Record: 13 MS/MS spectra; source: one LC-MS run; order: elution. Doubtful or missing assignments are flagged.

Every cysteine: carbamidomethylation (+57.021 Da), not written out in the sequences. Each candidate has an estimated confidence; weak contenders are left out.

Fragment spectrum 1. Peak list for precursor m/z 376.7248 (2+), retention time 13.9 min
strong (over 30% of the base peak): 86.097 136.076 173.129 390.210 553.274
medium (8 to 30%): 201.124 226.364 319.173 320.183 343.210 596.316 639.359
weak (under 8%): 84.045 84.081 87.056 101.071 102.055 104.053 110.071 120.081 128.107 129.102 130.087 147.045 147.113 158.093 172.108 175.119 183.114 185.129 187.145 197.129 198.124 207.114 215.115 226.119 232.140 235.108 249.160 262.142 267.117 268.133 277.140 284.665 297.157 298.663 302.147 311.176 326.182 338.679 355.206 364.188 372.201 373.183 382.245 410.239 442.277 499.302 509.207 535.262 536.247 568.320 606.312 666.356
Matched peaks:
86.097  imm(L/I)
343.210  y3
639.359  y7
320.183  y7 2+
175.119  y1
226.119  int. S[Dehydrated]GV
158.093  y1-NH3
568.320  y6
382.245  a5
284.665  y6 2+
499.302  y5
185.129  b2
442.277  y4
326.182  y3-NH3
311.176  b4
297.157  int. AS[Dehydrated]GV
410.239  b5
Best match: LAS[Dehydrated]GVPAR
Confidence: 0.90
Competing matches: n/a

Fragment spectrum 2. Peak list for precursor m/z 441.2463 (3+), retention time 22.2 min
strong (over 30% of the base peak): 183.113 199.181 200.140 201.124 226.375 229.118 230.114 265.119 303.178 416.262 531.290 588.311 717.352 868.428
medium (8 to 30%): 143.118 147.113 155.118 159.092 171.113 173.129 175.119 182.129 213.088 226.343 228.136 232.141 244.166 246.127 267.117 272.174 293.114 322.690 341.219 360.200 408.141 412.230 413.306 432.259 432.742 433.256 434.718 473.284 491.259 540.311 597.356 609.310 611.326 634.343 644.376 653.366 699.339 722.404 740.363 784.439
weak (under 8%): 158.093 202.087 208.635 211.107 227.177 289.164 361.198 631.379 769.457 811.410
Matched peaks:
588.311  b11 2+
200.140  a2
868.428  y8
228.136  b2
147.113  y1
434.718  y8 2+
491.259  y9 2+
611.326  y5
740.363  y6
412.230  y3
341.219  b3
211.107  b2-NH3
811.410  y7
Best match: NLLIGAEAQHQK
Confidence: 0.99
Competing matches: n/a

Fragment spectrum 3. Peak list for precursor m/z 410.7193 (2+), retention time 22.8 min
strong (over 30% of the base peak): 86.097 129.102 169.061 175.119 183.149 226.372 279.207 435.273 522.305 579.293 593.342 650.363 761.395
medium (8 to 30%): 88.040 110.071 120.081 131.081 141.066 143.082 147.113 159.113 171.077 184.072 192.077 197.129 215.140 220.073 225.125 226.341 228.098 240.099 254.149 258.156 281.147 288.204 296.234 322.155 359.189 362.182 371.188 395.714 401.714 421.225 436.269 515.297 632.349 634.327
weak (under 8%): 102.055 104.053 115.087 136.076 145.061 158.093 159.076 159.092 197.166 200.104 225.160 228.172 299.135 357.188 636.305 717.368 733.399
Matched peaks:
522.305  y4
86.097  imm(L/I)
593.342  y5
175.119  y1
435.273  y3
650.363  y6
120.081  imm(F)
288.204  y2
171.077  b2
632.349  y6-H2O
228.098  b3
401.714  p-H2O 2+
143.082  a2
299.135  b4
200.104  a3
733.399  y7
158.093  y1-NH3
Best match: ST[Dehydrated]GASFIR
Confidence: 0.75
Competing matches: S[Dehydrated]TGASFIR 0.15
Same sequence; the site is what is uncertain.

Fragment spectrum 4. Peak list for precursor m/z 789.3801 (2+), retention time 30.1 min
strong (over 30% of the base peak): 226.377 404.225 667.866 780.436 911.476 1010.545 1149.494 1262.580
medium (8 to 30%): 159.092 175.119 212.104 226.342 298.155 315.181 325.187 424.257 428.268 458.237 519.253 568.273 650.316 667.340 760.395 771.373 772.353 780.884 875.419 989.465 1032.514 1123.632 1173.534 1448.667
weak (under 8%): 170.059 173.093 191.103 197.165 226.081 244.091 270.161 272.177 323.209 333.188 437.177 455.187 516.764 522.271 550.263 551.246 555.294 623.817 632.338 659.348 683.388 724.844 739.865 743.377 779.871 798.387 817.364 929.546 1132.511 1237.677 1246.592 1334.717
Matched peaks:
1262.580  y11
1149.494  y10
404.225  y4
1448.667  y12
175.119  y1
298.155  b2-NH3
989.465  y9
760.395  y7
159.092  imm(W)
1173.534  b9
519.253  y5
875.419  y8
428.268  b3
315.181  b2
817.364  b6
244.091  int. DAG
779.871  p-H2O 2+
632.338  y6
333.188  y3
743.377  y7-NH3
Best match: KWLCNDQIDAGTR via the M+1 peak
Confidence: 0.99
Competing matches: n/a

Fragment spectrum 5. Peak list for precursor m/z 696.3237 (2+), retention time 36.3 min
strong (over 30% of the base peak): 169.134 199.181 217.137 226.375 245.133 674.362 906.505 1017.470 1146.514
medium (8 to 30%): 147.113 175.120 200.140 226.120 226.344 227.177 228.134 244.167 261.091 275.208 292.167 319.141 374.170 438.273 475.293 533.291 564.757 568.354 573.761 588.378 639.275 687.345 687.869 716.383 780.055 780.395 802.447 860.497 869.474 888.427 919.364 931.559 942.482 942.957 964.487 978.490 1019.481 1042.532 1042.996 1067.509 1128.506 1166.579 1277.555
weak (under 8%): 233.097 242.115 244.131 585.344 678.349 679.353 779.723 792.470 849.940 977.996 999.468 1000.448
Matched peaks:
217.137  a2
1146.514  y9
1017.470  y8
245.133  b2
888.427  y7
147.113  y1
1277.555  y10
639.275  y10 2+
1128.506  y9-H2O
275.208  y2
716.383  y5
438.273  y3
564.757  y9-H2O 2+
573.761  y9 2+
374.170  b3
585.344  y4
999.468  y8-H2O
1000.448  y8-NH3
Best match: LMEEGDMFYKK via the M+1 peak
Confidence: 0.99
Competing matches: n/a

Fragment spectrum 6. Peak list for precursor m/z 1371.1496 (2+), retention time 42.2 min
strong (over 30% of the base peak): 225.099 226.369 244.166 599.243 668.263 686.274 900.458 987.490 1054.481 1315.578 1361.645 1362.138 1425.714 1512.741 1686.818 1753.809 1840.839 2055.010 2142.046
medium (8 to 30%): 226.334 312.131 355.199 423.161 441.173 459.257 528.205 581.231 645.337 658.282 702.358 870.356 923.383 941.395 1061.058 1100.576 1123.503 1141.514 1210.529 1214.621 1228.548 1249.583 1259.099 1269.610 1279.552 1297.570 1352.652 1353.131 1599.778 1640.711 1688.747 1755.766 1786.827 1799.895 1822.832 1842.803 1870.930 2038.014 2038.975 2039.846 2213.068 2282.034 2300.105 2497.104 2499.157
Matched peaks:
900.458  y8
686.274  b7
2055.010  y20
1362.138  p-NH3 2+
1425.714  y13
987.490  y9
1054.481  b11
1686.818  y16
668.263  b7-H2O
244.166  y2
225.099  b2
1361.645  p-H2O 2+
599.243  b6
1753.809  b18
1840.839  b19
2142.046  y21
1315.578  b14
1512.741  y14
581.231  b6-H2O
941.395  b10
459.257  y4
1599.778  y15
1799.895  y17
441.173  b4
1141.514  b12
702.358  y6
528.205  b5
1822.832  b19-H2O
312.131  b3
1228.548  b13
870.356  b9
1100.576  y10
1210.529  b13-H2O
1870.930  y18
2300.105  y23
923.383  b10-H2O
1214.621  y11
423.161  b4-H2O
658.282  a7
1640.711  b17
2499.157  y25-NH3
2282.034  b23
1123.503  b12-H2O
1249.583  y25-H2O 2+
355.199  y3-NH3
645.337  y5
2497.104  b25
2213.068  y22
Best match: SHSESASPSALSSSPNNLSPTGWSQPK via the M+1 peak
Confidence: 0.99
Competing matches: n/a

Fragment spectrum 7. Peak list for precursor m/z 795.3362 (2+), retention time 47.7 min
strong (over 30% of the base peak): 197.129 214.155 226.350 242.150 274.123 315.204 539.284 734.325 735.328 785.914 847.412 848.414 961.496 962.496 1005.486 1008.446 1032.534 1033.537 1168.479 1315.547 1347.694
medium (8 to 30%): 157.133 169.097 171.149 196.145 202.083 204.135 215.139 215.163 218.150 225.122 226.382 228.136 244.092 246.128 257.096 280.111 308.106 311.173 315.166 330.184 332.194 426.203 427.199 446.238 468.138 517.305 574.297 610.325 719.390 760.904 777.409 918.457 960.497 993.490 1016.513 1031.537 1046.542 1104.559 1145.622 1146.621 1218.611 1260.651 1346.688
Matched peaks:
315.204  y3
274.123  b2
848.414  y7
1315.547  y10
1168.479  y9
1008.446  y8
246.128  a2
218.150  y2
468.138  int. CFC
Best match: ICFCCEEFQPAK via the M+1 peak
Confidence: 0.99
Competing matches: n/a

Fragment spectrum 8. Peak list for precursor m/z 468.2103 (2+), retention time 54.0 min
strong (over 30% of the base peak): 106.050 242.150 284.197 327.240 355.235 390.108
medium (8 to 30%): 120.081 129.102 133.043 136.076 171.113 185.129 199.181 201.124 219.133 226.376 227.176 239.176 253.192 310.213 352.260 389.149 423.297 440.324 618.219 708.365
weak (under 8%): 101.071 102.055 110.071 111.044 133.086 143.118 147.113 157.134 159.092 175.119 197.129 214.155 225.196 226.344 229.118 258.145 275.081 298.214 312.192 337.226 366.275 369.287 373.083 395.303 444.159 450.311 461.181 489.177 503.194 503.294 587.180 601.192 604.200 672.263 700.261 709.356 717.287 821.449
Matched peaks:
106.050  y1
201.124  a2
618.219  b5
219.133  y2
133.043  imm(C(cam))
389.149  b3
229.118  b2
503.194  b4
717.287  b6
601.192  b5-NH3
700.261  b6-NH3
Best match: DICNDVLS
Confidence: 0.99
Competing matches: n/a

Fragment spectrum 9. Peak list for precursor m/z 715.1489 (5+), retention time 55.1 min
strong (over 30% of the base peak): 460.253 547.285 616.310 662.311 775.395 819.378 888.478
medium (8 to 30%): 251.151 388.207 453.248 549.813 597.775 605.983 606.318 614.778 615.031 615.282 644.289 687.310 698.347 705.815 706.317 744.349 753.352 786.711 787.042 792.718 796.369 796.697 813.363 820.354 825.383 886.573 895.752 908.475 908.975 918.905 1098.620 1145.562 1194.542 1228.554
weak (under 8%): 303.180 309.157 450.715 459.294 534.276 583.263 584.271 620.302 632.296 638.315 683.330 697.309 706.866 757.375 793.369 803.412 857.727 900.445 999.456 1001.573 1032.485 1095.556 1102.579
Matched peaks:
662.311  y6
775.395  y7
547.285  y5
888.478  y8
460.253  y4
251.151  b2
825.383  b23 3+
796.697  b22 3+ 13C
644.289  int. PSGHHQ
1228.554  b23-H2O 2+
796.369  b22 3+
549.813  y10 2+
918.905  b16 2+
388.207  b3
1098.620  y10
753.352  b21 3+
1001.573  y9
857.727  b24 3+
1095.556  b10-H3PO4
757.375  y7-H2O
309.157  int. PPGG
Best match: LHHS[Phospho]LSFSGFPSGHHQPPGGLESPLLLDSPTSR
Confidence: 0.30
Competing matches: LHHSLS[Phospho]FSGFPSGHHQPPGGLESPLLLDSPTSR 0.20; LHHSLSFS[Phospho]GFPSGHHQPPGGLESPLLLDSPTSR 0.15; LHHSLSFSGFPSGHHQPPGGLES[Phospho]PLLLDSPTSR 0.15
Same sequence; the site is what is uncertain.

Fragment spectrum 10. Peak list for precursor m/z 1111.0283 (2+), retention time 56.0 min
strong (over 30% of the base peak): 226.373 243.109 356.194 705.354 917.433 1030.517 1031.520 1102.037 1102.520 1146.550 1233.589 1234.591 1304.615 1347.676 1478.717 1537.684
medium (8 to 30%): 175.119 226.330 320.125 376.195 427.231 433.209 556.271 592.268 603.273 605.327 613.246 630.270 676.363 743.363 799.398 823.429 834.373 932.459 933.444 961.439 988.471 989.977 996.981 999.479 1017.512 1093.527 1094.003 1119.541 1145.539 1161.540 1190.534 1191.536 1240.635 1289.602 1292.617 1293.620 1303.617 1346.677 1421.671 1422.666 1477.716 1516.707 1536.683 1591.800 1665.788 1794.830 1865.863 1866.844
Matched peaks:
917.433  y8
243.109  b2
1537.684  y13 13C
1031.520  y9 13C
1030.517  y9
1304.615  b11 13C
1146.550  y10 13C
356.194  b3
705.354  y6
1191.536  b10 13C
376.195  y3
1190.534  b10
1303.617  b11
1293.620  y11 13C
175.119  y1
427.231  b4
1145.539  y10
1536.683  y13
799.398  b7
1292.617  y11
592.268  y5
556.271  b5
Best match: NQLAEKDEFDIPDLTDNSR via the M+1 peak
Confidence: 0.99
Competing matches: n/a

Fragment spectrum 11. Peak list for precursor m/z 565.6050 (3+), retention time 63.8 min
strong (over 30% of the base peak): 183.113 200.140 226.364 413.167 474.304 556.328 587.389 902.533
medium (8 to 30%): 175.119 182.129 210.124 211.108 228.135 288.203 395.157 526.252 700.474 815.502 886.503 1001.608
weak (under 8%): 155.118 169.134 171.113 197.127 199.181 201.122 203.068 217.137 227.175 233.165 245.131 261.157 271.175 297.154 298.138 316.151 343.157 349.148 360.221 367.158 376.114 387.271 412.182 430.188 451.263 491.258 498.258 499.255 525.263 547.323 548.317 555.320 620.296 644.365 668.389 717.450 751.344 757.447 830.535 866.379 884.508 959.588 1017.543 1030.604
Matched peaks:
556.328  b5 13C
261.157  y2
199.181  a2
866.379  y7
227.175  b2
555.320  b5
620.296  y5
751.344  y6
491.258  y4
360.221  y3
668.389  b6
Best match: ILVDNLCDMEMVNK via the M+1 peak
Confidence: 0.85
Competing matches: n/a

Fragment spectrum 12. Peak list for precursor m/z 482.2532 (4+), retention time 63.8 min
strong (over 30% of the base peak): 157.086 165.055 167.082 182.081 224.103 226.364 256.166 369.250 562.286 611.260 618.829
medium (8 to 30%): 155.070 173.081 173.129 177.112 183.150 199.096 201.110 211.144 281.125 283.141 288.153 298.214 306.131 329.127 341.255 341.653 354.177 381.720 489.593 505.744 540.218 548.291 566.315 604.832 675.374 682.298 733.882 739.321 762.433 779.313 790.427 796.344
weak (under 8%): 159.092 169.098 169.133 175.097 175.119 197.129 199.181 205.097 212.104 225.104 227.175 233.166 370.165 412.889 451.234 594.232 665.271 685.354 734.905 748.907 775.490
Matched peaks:
182.081  y1
618.829  b11 2+
562.286  b10 2+
675.374  b12 2+
790.427  b14-H2O 2+
211.144  b2
183.150  a2
748.907  b13 2+
412.889  b11 3+
Best match: LPATLTDHHHLLFTFY
Confidence: 0.80
Competing matches: n/a

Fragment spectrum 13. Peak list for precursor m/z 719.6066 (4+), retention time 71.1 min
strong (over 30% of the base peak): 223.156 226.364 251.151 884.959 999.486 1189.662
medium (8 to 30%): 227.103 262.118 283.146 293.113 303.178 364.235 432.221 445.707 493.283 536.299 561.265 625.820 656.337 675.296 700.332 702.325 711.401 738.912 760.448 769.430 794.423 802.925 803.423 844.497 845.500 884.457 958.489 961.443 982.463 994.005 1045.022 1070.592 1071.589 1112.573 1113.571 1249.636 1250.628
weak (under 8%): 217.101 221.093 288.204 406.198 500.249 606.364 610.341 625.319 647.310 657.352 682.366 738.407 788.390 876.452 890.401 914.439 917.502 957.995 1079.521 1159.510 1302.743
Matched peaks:
999.486  y8
884.959  y14 2+ 13C
1113.571  y9 13C
1112.573  y9
675.296  y5
884.457  y14 2+
1250.628  y10 13C
364.235  int. ILH
1249.636  y10
303.178  y2
961.443  b8
561.265  y4
982.463  y8-NH3
445.707  b7 2+
802.925  y13 2+
432.221  y3
794.423  y13-NH3 2+
738.912  y12 2+ 13C
262.118  b2
957.995  y15 2+
647.310  b5
738.407  y12 2+
788.390  y6
625.319  y10 2+
890.401  b7
406.198  int. YEI
500.249  y8 2+
Best match: FNKEQQN[Deamidated]AFYEILHLPNLNEEQR
Confidence: 0.80
Competing matches: FNKEQQ[Deamidated]NAFYEILHLPNLNEEQR 0.15
Same sequence; the site is what is uncertain.

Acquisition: Species of origin: Homo sapiens. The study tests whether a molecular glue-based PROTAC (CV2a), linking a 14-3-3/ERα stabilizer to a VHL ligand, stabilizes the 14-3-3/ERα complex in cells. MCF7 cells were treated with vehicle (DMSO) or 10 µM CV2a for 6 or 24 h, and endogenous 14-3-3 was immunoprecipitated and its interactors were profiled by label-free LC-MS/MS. Recorded for this sample: strain: MCF7; material: cells; extract: pan-14-3-3 immunoprecipitation. Enzymatic digestion was performed using trypsin. Data were collected with HCD fragmentation on Orbitrap Exploris 480.